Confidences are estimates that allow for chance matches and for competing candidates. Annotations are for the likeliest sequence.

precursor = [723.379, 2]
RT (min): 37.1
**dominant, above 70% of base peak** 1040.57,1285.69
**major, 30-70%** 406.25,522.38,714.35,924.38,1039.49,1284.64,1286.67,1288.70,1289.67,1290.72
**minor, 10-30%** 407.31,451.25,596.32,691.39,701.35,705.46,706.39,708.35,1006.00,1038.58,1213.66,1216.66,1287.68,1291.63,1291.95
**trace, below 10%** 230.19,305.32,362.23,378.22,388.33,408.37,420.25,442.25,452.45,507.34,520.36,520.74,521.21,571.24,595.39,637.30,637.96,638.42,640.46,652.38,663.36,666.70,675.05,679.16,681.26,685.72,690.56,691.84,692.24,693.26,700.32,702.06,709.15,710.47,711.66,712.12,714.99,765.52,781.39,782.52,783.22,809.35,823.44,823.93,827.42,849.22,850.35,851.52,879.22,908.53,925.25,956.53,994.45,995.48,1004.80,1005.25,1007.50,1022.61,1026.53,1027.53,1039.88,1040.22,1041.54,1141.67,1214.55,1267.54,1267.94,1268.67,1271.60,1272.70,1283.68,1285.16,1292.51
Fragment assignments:
ion	m/z
y1 +K[TMTpro]	451.25
y2 +A	522.38
y3 +N[Deamidated]	637.30
y4 +A	708.35
y5 +G	765.52
y7 +TC[Carbamidomethyl]	1026.53
b1 +[TMTpro]-D	420.25
b2 +T	521.21
b3 +C[Carbamidomethyl]	681.26
b5 +GA	809.35
b6 +N[Deamidated]	924.38
b7 +A	995.48
y4-NH3	691.39
b3-H2O	663.36
precursor-H2O++	714.35
y1 isotope	452.45
b6 isotope	925.25
y7 isotope	1027.53
Peptide call: [TMTpro]-DTC[Carbamidomethyl]GAN[Deamidated]AK[TMTpro]
Confidence in the match: confident, 99%
Modified residues: a TMTpro tag on the N-terminus, carbamidomethylation on C3, deamidation on N6 and a TMTpro tag on K8 | Matched intensity: 20% | Protein match: Barrier-to-autointegration factor (BANF1, O75531) | Protein positions: 65-72 | Residues whose order the peaks leave open: none

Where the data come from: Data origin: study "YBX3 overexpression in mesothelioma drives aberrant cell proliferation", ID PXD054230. Sample source (organism): Homo sapiens. Sample conditions: material: cultured cells; mixed conditions: mesothelioma patient-derived cell lines 7T, 8T, 13T and healthy primary control cells. Proteolysis was carried out with trypsin. Instrument: Orbitrap Fusion Lumos (fragmentation by CID). Low-resolution MS/MS; allow 0.5 m/z on fragment masses.